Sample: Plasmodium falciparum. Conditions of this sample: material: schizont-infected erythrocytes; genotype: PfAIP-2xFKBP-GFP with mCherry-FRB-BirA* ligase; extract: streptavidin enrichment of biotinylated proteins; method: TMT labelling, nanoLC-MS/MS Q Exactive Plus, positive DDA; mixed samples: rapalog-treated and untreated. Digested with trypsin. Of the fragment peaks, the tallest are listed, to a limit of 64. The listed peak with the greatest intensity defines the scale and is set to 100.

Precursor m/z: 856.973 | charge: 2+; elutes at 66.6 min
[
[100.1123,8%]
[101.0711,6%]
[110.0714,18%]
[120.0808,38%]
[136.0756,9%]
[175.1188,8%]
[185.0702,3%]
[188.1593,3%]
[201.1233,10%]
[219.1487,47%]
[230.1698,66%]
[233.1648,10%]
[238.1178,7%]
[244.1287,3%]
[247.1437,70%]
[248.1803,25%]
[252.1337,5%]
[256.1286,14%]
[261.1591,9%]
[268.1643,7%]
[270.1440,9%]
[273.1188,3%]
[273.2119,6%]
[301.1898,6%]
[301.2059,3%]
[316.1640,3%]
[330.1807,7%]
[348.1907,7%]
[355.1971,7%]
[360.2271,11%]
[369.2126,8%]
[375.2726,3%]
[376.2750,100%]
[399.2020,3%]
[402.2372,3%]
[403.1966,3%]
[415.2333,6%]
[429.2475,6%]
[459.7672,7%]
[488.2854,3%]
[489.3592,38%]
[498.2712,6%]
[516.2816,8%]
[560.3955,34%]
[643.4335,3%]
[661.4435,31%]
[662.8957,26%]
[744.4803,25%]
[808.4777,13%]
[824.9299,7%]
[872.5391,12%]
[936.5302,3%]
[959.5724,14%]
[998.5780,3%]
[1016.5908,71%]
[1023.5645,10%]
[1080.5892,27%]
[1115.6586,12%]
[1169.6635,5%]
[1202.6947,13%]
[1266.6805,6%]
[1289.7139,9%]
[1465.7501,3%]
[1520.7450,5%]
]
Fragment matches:
mz,ion
376.2750,y1+
1016.5908,y8-CH4SO+
247.1437,b2+
230.1698,tag ion
219.1487,a2+
489.3592,y2+
120.0808,immonium F
560.3955,y3+
661.4435,y4+
1080.5892,y8+
744.4803,y5-CH4SO+
959.5724,y7-CH4SO+
808.4777,y5+
1202.6947,y10-CH4SO+
1115.6586,y9-CH4SO+
872.5391,y6-CH4SO+
360.2271,b3+
201.1233,internal LS
233.1648,internal FL-CO
1023.5645,y7+
261.1591,internal FL
516.2816,b5-H2O+
330.1807,internal FLS-H2O
348.1907,internal FLS
101.0711,immonium Q
1266.6805,y10+
429.2475,b4-H2O+
244.1287,internal SVG
936.5302,y6+
273.1188,internal GSQ
643.4335,y4-H2O+
What it could be: {"VFLSSVGSQM(ox)TAIK(tmt)": "99%"}
Modifications: oxidation on M10 and a TMT 6/10/11-plex tag on K14; Elemental formula: C73[13C]4H130N17[15N]O23S; Share of listed intensity explained: 75%; Backbone bonds with an ion: 11 of 13; Species: Plasmodium falciparum; Precursor neutral mass: 1711.931 Da; Residues the ladder does not order: V1-F2, S5-V6